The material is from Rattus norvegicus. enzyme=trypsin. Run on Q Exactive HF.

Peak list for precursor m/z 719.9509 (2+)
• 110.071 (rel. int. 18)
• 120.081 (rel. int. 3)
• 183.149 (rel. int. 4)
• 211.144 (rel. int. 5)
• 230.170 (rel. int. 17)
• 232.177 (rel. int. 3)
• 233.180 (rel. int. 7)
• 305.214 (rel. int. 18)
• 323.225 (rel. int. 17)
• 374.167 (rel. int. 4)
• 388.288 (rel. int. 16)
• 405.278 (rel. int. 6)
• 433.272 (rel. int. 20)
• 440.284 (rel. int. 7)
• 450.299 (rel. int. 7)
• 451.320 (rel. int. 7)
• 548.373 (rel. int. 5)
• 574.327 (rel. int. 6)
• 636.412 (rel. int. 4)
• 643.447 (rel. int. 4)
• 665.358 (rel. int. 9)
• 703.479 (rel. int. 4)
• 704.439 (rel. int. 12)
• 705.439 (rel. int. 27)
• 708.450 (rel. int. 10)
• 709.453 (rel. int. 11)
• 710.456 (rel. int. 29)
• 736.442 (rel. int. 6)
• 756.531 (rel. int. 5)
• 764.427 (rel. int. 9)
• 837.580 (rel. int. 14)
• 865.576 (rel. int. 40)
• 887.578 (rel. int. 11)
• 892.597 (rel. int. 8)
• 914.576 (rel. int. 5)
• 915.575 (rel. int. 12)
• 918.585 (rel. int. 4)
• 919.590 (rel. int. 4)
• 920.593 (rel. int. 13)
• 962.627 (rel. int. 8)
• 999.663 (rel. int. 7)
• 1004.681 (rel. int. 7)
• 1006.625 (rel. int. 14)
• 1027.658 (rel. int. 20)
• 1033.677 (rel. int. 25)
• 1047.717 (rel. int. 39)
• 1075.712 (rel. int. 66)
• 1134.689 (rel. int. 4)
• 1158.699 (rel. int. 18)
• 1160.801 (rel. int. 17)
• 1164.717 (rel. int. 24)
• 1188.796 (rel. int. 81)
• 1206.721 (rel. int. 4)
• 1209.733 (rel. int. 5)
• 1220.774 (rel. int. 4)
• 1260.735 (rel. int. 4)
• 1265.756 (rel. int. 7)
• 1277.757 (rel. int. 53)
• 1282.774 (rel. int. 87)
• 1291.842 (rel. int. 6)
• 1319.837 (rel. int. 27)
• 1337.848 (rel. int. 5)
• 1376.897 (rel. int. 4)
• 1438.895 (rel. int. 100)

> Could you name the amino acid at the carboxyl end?
T, threonine.

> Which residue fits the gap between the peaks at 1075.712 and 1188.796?
The gap amounts to 113.084; the matching residue is leucine or isoleucine (L/I) at residue mass 113.084.

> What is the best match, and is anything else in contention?
(+304.21)-QK(+304.21)PILMT
Confidence in the match: 99%

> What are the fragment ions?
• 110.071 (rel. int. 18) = ?
• 120.081 (rel. int. 3) = ?
• 183.149 (rel. int. 4) = ?
• 211.144 (rel. int. 5) = ?
• 230.170 (rel. int. 17) = ?
• 232.177 (rel. int. 3) = ?
• 233.180 (rel. int. 7) = ?
• 305.214 (rel. int. 18) = cleaved tag
• 323.225 (rel. int. 17) = ?
• 374.167 (rel. int. 4) = ?
• 388.288 (rel. int. 16) = ?
• 405.278 (rel. int. 6) = a1+
• 433.272 (rel. int. 20) = b1+
• 440.284 (rel. int. 7) = ?
• 450.299 (rel. int. 7) = ?
• 451.320 (rel. int. 7) = ?
• 548.373 (rel. int. 5) = ?
• 574.327 (rel. int. 6) = y5+
• 636.412 (rel. int. 4) = ?
• 643.447 (rel. int. 4) = internal K(+304.21)PI
• 665.358 (rel. int. 9) = ?
• 703.479 (rel. int. 4) = ?
• 704.439 (rel. int. 12) = ?
• 705.439 (rel. int. 27) = ?
• 708.450 (rel. int. 10) = ?
• 709.453 (rel. int. 11) = ?
• 710.456 (rel. int. 29) = ?
• 736.442 (rel. int. 6) = ?
• 756.531 (rel. int. 5) = internal K(+304.21)PIL
• 764.427 (rel. int. 9) = ?
• 837.580 (rel. int. 14) = a2+
• 865.576 (rel. int. 40) = b2+
• 887.578 (rel. int. 11) = ?
• 892.597 (rel. int. 8) = ?
• 914.576 (rel. int. 5) = ?
• 915.575 (rel. int. 12) = ?
• 918.585 (rel. int. 4) = ?
• 919.590 (rel. int. 4) = ?
• 920.593 (rel. int. 13) = ?
• 962.627 (rel. int. 8) = b3+
• 999.663 (rel. int. 7) = ?
• 1004.681 (rel. int. 7) = ?
• 1006.625 (rel. int. 14) = y6+
• 1027.658 (rel. int. 20) = ?
• 1033.677 (rel. int. 25) = ?
• 1047.717 (rel. int. 39) = a4+
• 1075.712 (rel. int. 66) = b4+
• 1134.689 (rel. int. 4) = ?
• 1158.699 (rel. int. 18) = ?
• 1160.801 (rel. int. 17) = a5+
• 1164.717 (rel. int. 24) = ?
• 1188.796 (rel. int. 81) = b5+
• 1206.721 (rel. int. 4) = ?
• 1209.733 (rel. int. 5) = ?
• 1220.774 (rel. int. 4) = ?
• 1260.735 (rel. int. 4) = ?
• 1265.756 (rel. int. 7) = ?
• 1277.757 (rel. int. 53) = ?
• 1282.774 (rel. int. 87) = ?
• 1291.842 (rel. int. 6) = a6+
• 1319.837 (rel. int. 27) = b6+
• 1337.848 (rel. int. 5) = ?
• 1376.897 (rel. int. 4) = ?
• 1438.895 (rel. int. 100) = parent+

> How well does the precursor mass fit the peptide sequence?
From the calculated m/z, 719.9510, an error of -0.1 ppm follows.

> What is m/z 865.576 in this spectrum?
The peak at m/z 865.576 is the ion b2+, which here means the first 2 residues (QK), charge 1+.

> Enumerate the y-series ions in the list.
y5 and y6.